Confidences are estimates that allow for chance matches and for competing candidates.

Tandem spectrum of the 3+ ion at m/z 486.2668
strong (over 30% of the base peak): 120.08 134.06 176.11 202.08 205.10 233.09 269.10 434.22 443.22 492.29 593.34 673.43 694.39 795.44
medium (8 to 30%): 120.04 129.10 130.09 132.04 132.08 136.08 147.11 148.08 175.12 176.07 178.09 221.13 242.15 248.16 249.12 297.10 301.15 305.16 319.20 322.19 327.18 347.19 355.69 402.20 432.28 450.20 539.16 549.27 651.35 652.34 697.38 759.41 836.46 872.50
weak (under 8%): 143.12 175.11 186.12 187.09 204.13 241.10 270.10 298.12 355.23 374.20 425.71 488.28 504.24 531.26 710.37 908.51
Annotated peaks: Imm-F = 120.08, y1 = 175.12, a2 = 221.13, b2 = 249.12, internal SNV = 301.15, y2-NH3 = 305.16, y2 = 322.19, internal TSNV = 402.20, b4 = 450.20, y4 = 492.29, b5-H2O = 531.26, b5 = 549.27, y5 = 593.34, y6 = 694.39, y7 = 795.44
Proposed peptide: FTSNVLTTTGIFR
Confidence: almost certain
Also possible: n/a
Modified residues: none
Mass error: +4.4 ppm
Explained intensity: 32%
Bonds covered: 9 of 12
Measured neutral mass: 1455.779 Da
Order taken from the database: F1-T2, S3-N4, G10-I11

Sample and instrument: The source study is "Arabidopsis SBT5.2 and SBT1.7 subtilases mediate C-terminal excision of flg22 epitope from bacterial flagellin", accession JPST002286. Recorded for this sample: organism: Arabidopsis thaliana; strain: Columbia; material: native 2D gel piece of submerged culture medium; genotype: wild type; medium: B5 liquid medium with 1% sucrose; extract: in-gel Lys-C/trypsin digest. Peptides were produced with trypsin as the protease. Fragmentation: HCD; instrument: Q Exactive.